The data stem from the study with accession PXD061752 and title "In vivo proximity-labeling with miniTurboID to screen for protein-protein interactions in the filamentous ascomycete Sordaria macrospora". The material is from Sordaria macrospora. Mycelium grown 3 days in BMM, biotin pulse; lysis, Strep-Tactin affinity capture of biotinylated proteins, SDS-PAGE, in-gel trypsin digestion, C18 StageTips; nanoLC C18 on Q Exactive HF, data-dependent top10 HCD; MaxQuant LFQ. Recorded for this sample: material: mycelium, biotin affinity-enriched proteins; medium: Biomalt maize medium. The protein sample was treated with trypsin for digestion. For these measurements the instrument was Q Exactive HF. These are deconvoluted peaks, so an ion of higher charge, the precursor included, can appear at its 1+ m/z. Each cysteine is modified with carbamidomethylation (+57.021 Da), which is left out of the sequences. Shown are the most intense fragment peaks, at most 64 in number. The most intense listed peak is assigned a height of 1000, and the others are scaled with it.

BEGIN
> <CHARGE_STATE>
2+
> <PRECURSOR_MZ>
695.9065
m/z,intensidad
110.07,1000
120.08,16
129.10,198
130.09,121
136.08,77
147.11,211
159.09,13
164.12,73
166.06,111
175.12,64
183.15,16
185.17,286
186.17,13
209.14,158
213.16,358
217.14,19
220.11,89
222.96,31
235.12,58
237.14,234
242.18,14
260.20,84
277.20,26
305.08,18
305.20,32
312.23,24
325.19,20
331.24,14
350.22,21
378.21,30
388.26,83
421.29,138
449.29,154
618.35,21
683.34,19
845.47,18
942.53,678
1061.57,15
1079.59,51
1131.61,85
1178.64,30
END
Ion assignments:
  147.11 y1
  260.20 y2
  331.24 y3
  388.26 y4
  618.35 y6
  845.47 y8
  942.53 y9
  1079.59 y10
  213.16 b2
  312.23 b3
  449.29 b4
  1131.61 b11
  129.10 y1-H2O
  130.09 y1-NH3
  242.18 y2-H2O
  1061.57 y10-H2O
  185.17 a2
  421.29 a4
  209.14 VH-CO internal
  235.12 HP internal
  237.14 VH internal
  325.19 PLN internal
  350.22 IVH internal
  110.07 imm. H
Interpretation: VIVHPLNTEGALK [0.99]
Mods: none
Chemical formula: C63H107N17O18
Monoisotopic mass: 1389.7980 Da
Error: +0.3 ppm
Explained intensity: 86%
Bond coverage: 9 of 12
Species: Sordaria macrospora
Neutral mass: 1389.798 Da
Residues the ladder does not order: V1-I2, L6-N7, T8-E9